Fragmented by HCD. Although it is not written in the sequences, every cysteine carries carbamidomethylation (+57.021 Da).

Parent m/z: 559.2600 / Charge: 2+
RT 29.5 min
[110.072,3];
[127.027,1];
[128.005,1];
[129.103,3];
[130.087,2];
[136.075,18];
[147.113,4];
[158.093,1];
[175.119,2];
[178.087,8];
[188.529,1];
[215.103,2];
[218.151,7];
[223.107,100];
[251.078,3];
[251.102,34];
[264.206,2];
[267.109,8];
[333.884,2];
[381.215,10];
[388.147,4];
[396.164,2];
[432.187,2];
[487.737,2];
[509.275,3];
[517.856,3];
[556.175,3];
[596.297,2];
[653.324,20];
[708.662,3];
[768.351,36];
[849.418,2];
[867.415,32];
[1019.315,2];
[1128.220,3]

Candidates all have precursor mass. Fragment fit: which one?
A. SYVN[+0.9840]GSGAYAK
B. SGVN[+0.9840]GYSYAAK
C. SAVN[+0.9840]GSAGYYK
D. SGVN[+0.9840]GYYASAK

The answer is SYVN[+0.9840]GSGAYAK, option A.

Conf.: near certain
Peak labels: 129.10 y1-H2O; 130.09 y1-NH3; 136.08 Y immonium; 147.11 y1; 215.10 internal VN[+0.9840]; 218.15 y2; 223.11 a2; 251.10 b2; 381.22 y3; 509.28 y5; 596.30 y6; 653.32 y7; 768.35 y8; 849.42 y9-H2O; 867.42 y9